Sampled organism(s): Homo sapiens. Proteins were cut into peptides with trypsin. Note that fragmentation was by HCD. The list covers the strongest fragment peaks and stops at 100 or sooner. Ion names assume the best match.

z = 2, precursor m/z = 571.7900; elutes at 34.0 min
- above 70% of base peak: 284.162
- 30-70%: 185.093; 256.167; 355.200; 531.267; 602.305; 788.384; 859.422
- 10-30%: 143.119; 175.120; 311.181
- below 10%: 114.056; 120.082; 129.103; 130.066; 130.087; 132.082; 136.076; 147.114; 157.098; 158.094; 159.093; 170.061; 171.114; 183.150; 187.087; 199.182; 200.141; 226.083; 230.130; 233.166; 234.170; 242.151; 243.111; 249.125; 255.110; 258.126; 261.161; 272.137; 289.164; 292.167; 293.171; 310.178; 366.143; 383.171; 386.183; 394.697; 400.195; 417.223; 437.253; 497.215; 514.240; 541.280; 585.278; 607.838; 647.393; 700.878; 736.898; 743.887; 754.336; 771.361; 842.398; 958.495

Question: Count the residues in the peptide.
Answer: Its length is 10 residues.

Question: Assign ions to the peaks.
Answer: y1 +R = 175.120 | y2 +N = 289.164 | y3 +Q = 417.223 | y4 +N = 531.267 | y5 +A = 602.305 | y6 +W = 788.384 | y6(2+) = 394.697 | y7 +A = 859.422 | y8 +V = 958.495 | b1 +[+42.0106]-A = 114.056 | b2 +A = 185.093 | b3 +V = 284.162 | b4 +A = 355.200 | b5 +W = 541.280 | y1-NH3 = 158.094 | y2-NH3 = 272.137 | y3-NH3 = 400.195 | y4-NH3 = 514.240 | y5-NH3 = 585.278 | y6-NH3 = 771.361 | y6-NH3(2+) = 386.183 | y7-NH3 = 842.398 | a2 = 157.098 | a3 = 256.167 | int. AV-CO = 143.119 | int. AV = 171.114 | int. AW-CO = 230.130 | int. AVA = 242.151 | int. NQ = 243.111 | int. AW = 258.126 | W immonium = 159.093

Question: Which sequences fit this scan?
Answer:
1) [+42.0106]-AAVAWANQNR - almost certain, 99%

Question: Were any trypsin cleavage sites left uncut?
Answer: Zero.